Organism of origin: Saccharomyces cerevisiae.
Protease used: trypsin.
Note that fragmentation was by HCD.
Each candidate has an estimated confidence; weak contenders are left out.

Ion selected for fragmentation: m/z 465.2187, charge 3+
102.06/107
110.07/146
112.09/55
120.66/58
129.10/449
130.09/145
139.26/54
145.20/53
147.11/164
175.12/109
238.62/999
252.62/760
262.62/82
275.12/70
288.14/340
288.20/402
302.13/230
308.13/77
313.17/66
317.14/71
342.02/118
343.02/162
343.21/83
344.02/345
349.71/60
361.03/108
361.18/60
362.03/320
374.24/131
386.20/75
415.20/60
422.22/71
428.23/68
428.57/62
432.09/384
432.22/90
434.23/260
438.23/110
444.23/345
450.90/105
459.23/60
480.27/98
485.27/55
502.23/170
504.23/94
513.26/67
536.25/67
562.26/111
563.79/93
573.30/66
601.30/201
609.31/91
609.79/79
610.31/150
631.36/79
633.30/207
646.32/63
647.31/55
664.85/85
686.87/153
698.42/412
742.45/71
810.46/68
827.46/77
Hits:
1. TERDVM[Oxidation]ENDIR: 0.90
Modifications: oxidation on M6
Calculated monoisotopic mass: 1392.6303 Da
Share of listed intensity explained: 13%
From protein: Tyrosine--tRNA ligase, mitochondrial (MSY1, P48527)
Protein positions: 139-149
Protein's organism: Saccharomyces cerevisiae
Order not shown by the fragments: T1-R3, E7-D9
Ions assigned:
- 102.06: imm. E
- 112.09: imm. R-NH3
- 175.12: y1
- 288.20: y2
- 386.20: y3-NH3
- 502.23: b4
- 504.23: y8^2+
- 573.30: a5
- 601.30: b5
- 646.32: y5